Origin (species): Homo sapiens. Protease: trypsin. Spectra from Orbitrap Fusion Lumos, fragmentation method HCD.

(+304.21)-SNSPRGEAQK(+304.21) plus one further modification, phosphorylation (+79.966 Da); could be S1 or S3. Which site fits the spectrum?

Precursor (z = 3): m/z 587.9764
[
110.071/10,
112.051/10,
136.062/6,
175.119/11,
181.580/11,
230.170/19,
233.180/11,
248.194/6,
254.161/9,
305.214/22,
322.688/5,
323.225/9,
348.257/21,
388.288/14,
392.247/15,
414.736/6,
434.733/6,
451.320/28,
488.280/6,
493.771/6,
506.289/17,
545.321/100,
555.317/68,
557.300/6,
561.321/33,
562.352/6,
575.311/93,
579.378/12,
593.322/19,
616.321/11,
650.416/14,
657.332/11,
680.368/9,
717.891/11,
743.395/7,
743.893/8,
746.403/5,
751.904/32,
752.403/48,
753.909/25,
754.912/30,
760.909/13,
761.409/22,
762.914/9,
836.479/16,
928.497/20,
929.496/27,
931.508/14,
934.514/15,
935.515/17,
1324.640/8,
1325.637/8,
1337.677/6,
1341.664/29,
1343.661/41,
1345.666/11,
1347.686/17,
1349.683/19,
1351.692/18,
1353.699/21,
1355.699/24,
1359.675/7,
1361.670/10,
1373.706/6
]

Result: site S3, (+304.21)-SNS(+79.97)PRGEAQK(+304.21). On the basis of b1 at 392.247 and b2 at 506.289, the site that fits is S3, not S1.

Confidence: firm, 99%
Ions assigned: 451.320 = y1 +K(+304.21), 579.378 = y2 +Q, 650.416 = y3 +A, 836.479 = y5 +GE, 545.321 = y7++ +PR, 392.247 = b1 +(+304.21)-S, 506.289 = b2 +N, 562.352 = y2-NH3, 488.280 = b2-H2O, 575.311 = b3-H3PO4, 414.736 = b5-H3PO4++, 555.317 = precursor-H3PO4+++, 305.214 = cleaved tag